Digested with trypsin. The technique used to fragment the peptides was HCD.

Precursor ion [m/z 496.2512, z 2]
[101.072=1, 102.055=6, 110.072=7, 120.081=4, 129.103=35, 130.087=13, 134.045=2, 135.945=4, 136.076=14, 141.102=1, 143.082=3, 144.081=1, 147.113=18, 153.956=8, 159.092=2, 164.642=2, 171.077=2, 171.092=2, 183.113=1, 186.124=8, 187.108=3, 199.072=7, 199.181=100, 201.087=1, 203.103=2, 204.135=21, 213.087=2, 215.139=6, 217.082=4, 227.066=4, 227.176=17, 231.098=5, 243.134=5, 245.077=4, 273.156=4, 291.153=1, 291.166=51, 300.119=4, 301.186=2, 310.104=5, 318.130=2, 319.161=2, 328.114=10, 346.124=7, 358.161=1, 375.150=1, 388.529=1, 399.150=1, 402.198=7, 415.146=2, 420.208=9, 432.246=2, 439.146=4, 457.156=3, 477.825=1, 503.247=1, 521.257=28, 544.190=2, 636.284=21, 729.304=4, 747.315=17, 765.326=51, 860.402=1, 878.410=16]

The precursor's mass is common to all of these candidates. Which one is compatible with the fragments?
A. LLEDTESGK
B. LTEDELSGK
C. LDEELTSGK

It's A: LLEDTESGK.

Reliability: secure
Explained peaks: 147.113 -> y1, 204.135 -> y2, 291.166 -> y3, 420.208 -> y4, 521.257 -> y5, 636.284 -> y6, 765.326 -> y7, 878.410 -> y8, 227.176 -> b2, 129.103 -> y1-H2O, 130.087 -> y1-NH3, 186.124 -> y2-H2O, 187.108 -> y2-NH3, 273.156 -> y3-H2O, 402.198 -> y4-H2O, 503.247 -> y5-H2O, 747.315 -> y7-H2O, 860.402 -> y8-H2O, 199.181 -> a2, 199.072 -> DT-H2O internal, 203.103 -> TE-CO internal, 213.087 -> TE-H2O internal, 215.139 -> LE-CO internal, 217.082 -> DT internal, 227.066 -> ED-H2O internal, 231.098 -> TE internal, 243.134 -> LE internal, 245.077 -> ED internal, 300.119 -> TES-H2O internal, 318.130 -> TES internal, 328.114 -> EDT-H2O internal, 346.124 -> EDT internal, 358.161 -> LED internal, 375.150 -> TESG internal, 102.055 -> imm. E